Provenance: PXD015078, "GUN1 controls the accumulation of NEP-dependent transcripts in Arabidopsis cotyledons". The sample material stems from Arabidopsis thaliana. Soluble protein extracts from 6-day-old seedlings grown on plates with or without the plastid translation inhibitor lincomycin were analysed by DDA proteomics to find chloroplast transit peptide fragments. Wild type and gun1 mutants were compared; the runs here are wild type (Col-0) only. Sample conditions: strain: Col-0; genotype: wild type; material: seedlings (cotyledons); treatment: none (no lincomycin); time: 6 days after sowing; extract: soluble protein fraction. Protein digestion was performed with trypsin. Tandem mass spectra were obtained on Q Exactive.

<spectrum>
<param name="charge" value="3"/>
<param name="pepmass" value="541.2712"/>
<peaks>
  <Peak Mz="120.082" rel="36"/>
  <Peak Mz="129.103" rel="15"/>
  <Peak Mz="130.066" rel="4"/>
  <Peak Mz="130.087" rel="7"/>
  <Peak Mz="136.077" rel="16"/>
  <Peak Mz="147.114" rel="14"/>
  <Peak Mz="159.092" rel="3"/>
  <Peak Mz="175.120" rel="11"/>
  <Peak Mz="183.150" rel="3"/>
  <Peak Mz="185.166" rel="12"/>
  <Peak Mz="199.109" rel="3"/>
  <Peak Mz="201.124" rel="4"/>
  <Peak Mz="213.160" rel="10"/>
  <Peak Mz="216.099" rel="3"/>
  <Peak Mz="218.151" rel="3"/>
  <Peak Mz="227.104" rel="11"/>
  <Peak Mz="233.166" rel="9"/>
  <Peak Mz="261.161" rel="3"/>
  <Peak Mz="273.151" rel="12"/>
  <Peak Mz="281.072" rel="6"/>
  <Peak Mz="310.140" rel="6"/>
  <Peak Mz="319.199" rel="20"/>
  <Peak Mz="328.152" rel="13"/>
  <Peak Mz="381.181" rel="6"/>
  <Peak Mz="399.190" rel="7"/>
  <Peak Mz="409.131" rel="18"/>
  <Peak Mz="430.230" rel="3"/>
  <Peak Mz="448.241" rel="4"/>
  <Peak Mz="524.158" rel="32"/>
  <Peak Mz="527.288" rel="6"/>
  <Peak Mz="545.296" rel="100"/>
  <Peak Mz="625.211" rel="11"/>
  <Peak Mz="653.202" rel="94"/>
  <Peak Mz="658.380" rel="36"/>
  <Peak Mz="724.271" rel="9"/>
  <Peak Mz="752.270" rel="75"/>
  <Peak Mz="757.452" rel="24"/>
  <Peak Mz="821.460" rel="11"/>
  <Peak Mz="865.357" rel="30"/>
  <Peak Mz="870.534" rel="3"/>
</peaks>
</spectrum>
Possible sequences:
* C[Pyro-carbamidomethyl]HQDEVLVLPETAK (moderate)
What each peak is: 129.103 y1-H2O+, 130.087 y1-NH3+, 147.114 y1+, 185.166 int VL-CO, 199.109 int PE-CO, 201.124 y2-NH3+, 213.160 int VL, 218.151 y2+, 227.104 int PE, 273.151 y5++, 281.072 b2+, 310.140 int PET-H2O, 319.199 y3+, 328.152 int PET, 399.190 int PETA, 409.131 b3+, 430.230 y4-H2O+, 448.241 y4+, 524.158 b4+, 527.288 y5-H2O+, 545.296 y5+, 625.211 a5+, 653.202 b5+, 658.380 y6+, 724.271 a6+, 752.270 b6+, 757.452 y7+, 865.357 b7+, 870.534 y8+